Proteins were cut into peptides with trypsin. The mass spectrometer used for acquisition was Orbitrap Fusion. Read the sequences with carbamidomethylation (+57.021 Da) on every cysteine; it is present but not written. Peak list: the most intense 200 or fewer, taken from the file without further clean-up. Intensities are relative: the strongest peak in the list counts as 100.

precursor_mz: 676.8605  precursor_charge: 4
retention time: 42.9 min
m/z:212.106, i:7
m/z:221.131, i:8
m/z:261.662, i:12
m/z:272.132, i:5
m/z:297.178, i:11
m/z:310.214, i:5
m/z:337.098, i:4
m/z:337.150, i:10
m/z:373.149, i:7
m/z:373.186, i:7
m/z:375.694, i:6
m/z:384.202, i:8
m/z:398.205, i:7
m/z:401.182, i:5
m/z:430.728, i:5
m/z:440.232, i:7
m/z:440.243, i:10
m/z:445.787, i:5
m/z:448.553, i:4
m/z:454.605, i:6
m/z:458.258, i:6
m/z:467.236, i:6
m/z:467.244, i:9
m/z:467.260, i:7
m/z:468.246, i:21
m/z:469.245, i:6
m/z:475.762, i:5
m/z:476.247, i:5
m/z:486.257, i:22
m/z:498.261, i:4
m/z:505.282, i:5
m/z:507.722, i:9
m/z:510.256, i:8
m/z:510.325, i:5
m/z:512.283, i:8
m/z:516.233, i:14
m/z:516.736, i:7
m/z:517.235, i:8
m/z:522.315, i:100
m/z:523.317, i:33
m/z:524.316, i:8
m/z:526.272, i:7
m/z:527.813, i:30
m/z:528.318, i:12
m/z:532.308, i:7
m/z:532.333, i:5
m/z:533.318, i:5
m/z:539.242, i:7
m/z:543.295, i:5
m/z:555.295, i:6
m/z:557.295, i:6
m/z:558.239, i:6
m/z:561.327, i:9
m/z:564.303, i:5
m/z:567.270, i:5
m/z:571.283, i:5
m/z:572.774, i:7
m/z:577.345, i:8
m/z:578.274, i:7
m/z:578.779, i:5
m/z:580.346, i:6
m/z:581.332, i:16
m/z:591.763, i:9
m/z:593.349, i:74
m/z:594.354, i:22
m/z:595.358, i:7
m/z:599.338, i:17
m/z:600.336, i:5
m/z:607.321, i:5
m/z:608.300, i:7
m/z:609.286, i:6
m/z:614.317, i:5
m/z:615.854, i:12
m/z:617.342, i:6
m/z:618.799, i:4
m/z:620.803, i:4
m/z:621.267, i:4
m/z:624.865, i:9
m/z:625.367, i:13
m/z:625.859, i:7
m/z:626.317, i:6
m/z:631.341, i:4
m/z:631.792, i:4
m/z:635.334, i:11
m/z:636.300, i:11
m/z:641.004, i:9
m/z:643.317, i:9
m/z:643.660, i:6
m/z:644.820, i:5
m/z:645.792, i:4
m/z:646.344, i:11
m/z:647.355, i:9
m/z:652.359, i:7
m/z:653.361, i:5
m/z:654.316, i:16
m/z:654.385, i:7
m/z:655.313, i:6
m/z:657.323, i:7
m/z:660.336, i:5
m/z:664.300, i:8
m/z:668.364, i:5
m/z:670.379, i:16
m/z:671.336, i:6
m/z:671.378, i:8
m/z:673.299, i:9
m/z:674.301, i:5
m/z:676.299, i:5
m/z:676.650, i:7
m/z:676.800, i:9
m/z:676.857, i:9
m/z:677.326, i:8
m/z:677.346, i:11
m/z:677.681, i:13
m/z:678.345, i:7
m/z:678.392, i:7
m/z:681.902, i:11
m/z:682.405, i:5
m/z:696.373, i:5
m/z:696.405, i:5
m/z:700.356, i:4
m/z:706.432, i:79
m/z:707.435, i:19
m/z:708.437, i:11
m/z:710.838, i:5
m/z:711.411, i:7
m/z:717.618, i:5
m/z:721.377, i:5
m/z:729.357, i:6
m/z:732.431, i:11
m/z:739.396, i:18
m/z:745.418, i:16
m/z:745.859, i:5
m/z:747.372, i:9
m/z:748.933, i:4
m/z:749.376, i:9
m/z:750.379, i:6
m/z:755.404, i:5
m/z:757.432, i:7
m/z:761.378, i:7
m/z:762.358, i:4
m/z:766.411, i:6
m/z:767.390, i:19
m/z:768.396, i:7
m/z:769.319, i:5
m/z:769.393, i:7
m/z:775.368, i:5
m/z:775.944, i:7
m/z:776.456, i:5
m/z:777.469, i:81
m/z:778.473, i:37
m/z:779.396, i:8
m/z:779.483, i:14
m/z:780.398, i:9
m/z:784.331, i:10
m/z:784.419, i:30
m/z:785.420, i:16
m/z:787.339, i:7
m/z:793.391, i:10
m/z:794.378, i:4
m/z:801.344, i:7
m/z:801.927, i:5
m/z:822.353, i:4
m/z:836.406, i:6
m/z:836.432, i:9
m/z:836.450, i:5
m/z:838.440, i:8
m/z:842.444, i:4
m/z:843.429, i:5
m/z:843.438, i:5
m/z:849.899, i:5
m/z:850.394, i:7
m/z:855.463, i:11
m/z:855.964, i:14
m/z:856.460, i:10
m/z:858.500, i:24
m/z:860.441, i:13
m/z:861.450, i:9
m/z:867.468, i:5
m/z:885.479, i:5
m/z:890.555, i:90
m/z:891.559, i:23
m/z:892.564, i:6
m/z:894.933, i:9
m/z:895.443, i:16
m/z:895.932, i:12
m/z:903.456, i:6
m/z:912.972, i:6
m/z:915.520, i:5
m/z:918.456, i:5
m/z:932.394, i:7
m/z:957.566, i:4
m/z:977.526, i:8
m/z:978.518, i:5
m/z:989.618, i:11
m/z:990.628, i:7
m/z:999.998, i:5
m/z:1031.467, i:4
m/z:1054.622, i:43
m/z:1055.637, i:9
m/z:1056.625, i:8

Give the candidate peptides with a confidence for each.
- EDKIIANPNCSTIQMVLALAPLHR | 0.99

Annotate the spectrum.
522.315: y4 | 261.662: y4++ | 593.349: y5 | 297.178: y5++ | 706.432: y6 | 777.469: y7 | 890.555: y8 | 445.787: y8++ | 989.618: y9 | 624.865: y11++ | 454.605: y12+++ | 855.463: y15++ | 641.004: y17+++ | 486.257: b4 | 599.338: b5 | 670.379: b6 | 784.419: b7 | 498.261: b9++ | 578.274: b10++ | 999.998: b18++ | 505.282: y4-NH3 | 468.246: b4-H2O | 581.332: b5-H2O | 652.359: b6-H2O | 766.411: b7-H2O | 767.390: b7-NH3 | 384.202: b7-NH3++ | 849.899: b15-NH3++ | 458.258: a4 | 676.857: p++++ | 373.186: internal IQM | 673.299: internal PNCSTI | 469.245: b4-H2O isotope | 523.317: y4 isotope | 524.316: y4 2nd isotope | 578.779: b10++ isotope | 594.354: y5 isotope | 595.358: y5 2nd isotope | 600.336: b5 isotope | 625.367: y11++ isotope | 653.361: b6-H2O isotope | 671.378: b6 isotope | 674.301: internal PNCSTI isotope | 707.435: y6 isotope | 708.437: y6 2nd isotope | 768.396: b7-NH3 isotope | 769.393: b7-NH3 2nd isotope | 778.473: y7 isotope | 779.483: y7 2nd isotope | 785.420: b7 isotope | 850.394: b15-NH3++ isotope | 855.964: y15++ isotope | 856.460: y15++ 2nd isotope | 891.559: y8 isotope | 892.564: y8 2nd isotope | 990.628: y9 isotope

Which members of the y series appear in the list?
y4, y5, y6, y7, y8, y9, y11, y12, y15 and y17.